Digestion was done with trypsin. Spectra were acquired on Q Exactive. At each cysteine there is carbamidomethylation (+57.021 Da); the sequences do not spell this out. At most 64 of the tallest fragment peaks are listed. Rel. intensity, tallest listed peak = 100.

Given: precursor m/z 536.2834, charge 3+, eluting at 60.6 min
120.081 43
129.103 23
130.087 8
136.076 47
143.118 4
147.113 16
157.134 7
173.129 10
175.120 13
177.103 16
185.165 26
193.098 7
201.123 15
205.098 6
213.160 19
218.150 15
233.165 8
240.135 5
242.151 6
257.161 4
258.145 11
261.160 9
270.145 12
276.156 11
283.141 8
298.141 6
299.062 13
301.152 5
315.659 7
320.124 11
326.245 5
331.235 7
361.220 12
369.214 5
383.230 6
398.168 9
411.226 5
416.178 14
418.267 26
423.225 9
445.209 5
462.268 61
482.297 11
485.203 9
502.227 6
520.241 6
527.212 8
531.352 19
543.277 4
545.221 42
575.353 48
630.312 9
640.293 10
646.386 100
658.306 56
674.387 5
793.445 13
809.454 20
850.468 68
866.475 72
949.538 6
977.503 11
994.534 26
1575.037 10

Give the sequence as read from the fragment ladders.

From precursor m/z 536.2834 and charge 3+, the neutral mass comes to 1605.828 Da.

From a start of water plus a proton (19.018), the y ions read from the C-terminal end:
y1 147.113: +128.095 = K
y2 218.150: +71.037 = A
y3 331.235: +113.085 = L/I
y4 418.267: +87.032 = S
y5 531.352: +113.085 = L/I
y7 793.445: +262.093 = maybe D + F, or M + M; order not shown
y8 850.468: +57.023 = G
y9 949.538: +99.070 = V
From: last y ion; to: whole peptide (MH+); difference: 657.30 = a gap that this step does not resolve

The b-ion series, read from the N-terminus, with a start of 1.007 (one proton):
b? 301.152: +300.145 = a gap that this step does not resolve
b? 416.178: +115.026 = D
b? 545.221: +129.043 = E
b? 658.306: +113.085 = L/I

What the steps support is <gap 300.145>DELVG<gap 262.093>LSLAK; they leave the rest open. Mass does not tell L from I, so L stands for either.

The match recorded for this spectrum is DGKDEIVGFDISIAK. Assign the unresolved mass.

Gap 300.145 -> DGK (300.143)
Gap 262.093 -> FD (262.095)
Calculated mass 1605.825 Da; observed 1605.828 Da.

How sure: almost certain, 99%
Fragment annotation:
147.113 y1
218.150 y2
331.235 y3
418.267 y4
531.352 y5
793.445 y7
850.468 y8
949.538 y9
301.152 b3
416.178 b4
545.221 b5
658.306 b6
129.103 y1-H2O
130.087 y1-NH3
201.123 y2-NH3
283.141 b3-H2O
398.168 b4-H2O
527.212 b5-H2O
640.293 b6-H2O
630.312 a6
177.103 int GF-CO
205.098 int GF
320.124 int GFD
120.081 imm. F
Likely co-fragmented peptide: VLLSSIQGYAITSVR (3+, m/z 536.31): y1 175.120, b2 213.160, b3 326.245, y3 361.220, y4 462.268, y5 575.353, y6 646.386, y7 809.454, y8 866.475, y9 994.534